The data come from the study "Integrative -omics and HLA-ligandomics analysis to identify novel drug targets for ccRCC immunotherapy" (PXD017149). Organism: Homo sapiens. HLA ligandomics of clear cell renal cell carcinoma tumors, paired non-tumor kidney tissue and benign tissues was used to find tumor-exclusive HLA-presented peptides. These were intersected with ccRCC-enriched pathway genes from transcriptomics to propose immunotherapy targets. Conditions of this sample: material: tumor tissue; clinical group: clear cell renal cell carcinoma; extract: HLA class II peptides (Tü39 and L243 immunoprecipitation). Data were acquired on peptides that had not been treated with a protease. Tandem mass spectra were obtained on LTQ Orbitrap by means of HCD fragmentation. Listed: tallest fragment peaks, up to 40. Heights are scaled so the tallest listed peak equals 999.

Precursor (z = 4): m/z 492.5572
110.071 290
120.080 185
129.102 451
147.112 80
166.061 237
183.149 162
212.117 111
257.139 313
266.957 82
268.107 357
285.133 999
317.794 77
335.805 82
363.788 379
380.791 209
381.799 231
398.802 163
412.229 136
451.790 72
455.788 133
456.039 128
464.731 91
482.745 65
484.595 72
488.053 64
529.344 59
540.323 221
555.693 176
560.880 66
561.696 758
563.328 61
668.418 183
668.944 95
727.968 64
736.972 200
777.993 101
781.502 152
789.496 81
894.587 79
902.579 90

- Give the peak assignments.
  147.112: y1 +K
412.229: y4 +GHA
540.323: y5 +K
668.418: y6 +K
781.502: y7 +I
894.587: y8 +I
560.880: y10 2+ +II
736.972: y13 2+ +HSK
529.344: y14 3+ +L
561.696: y15 3+ +P
455.788: y16 4+ +H
285.133: b2 +FH
129.102: y1-H2O
727.968: y13-H2O 2+
257.139: a2
488.053: parent-H2O 4+
563.328: internal PLHSK
110.071: immonium H
120.080: immonium F
456.039: y16 4+ 13C

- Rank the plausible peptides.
  FHPLHSKIIIIKKGHAK
Confidence in the match: almost certain, 99%